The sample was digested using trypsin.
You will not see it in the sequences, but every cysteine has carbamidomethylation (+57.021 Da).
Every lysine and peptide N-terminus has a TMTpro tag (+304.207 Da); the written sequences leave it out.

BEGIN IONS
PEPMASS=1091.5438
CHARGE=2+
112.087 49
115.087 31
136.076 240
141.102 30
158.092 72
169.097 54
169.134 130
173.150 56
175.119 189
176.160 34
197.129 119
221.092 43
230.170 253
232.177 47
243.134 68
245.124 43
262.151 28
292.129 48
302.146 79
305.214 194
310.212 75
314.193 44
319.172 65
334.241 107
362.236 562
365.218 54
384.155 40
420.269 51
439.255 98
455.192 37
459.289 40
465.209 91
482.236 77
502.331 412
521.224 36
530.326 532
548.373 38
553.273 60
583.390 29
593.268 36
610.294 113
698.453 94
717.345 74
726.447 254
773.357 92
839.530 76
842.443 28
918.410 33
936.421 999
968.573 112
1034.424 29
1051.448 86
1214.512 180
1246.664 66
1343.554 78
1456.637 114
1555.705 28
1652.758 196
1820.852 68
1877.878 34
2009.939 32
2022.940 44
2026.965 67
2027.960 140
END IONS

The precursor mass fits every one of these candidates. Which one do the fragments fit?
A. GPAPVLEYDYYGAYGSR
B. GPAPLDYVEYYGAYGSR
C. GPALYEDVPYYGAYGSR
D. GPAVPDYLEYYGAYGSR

Candidate A.

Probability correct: 99%
Peak annotations: imm(R-NH3) = 112.087, imm(Y) = 136.076, PA-CO internal = 141.102, y1-NH3 = 158.092, PA internal = 169.097, PV-CO internal = 169.134, y1 = 175.119, PV internal = 197.129, YG internal = 221.092, LE internal = 243.134, y2-NH3 = 245.124, y2 = 262.151, YGA internal = 292.129, y3-NH3 = 302.146, whole tag = 305.214, PVL internal = 310.212, y3 = 319.172, a1 = 334.241, b1 = 362.236, PAPV internal = 365.218, YYG internal = 384.155, PVLE internal = 439.255, YYGA internal = 455.192, b2 = 459.289, y4-NH3 = 465.209, y4 = 482.236, a3 = 502.331, LEYD internal = 521.224, b3 = 530.326, y5 = 553.273, y6-NH3 = 593.268, y6 = 610.294, a5 = 698.453, PVLEYD internal = 717.345, b5 = 726.447, y7 = 773.357, b6 = 839.530, y8-H2O = 918.410, y8 = 936.421, b7 = 968.573, y9-NH3 = 1034.424, y9 = 1051.448, y10 = 1214.512, b9 = 1246.664, y11 = 1343.554, y12 = 1456.637, y13 = 1555.705, y14 = 1652.758, y16 = 1820.852